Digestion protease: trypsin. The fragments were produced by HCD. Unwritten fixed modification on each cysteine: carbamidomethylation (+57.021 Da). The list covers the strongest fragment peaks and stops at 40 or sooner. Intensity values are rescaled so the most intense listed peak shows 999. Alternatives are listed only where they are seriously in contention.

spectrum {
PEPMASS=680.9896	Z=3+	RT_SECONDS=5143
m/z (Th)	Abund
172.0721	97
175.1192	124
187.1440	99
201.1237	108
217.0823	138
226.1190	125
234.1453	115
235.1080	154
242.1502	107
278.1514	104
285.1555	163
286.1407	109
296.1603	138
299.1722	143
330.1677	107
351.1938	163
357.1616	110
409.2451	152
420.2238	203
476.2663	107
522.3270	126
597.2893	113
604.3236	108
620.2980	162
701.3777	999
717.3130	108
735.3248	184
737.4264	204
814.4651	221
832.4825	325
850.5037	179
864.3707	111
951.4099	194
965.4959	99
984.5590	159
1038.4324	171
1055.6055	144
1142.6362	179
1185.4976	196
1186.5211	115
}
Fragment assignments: y2 +SK = 234.1453, y3 +W = 420.2238, y5 +AE = 620.2980, y6 +D = 735.3248, y7 +E = 864.3707, y8 +S = 951.4099, y9 +S = 1038.4324, y10 +F = 1185.4976, b2 +NG = 172.0721, b3 +L = 285.1555, y6-H2O = 717.3130, b6-NH3 = 597.2893, internal ISE = 330.1677
Leading candidate: NGLISEIQFSSEDAEWSK via the M+1 peak [possible, 55%]; else N[Deamidated]GLISEIQFSSEDAEWSK [unlikely, 15%]; else none of these [unlikely, 30%]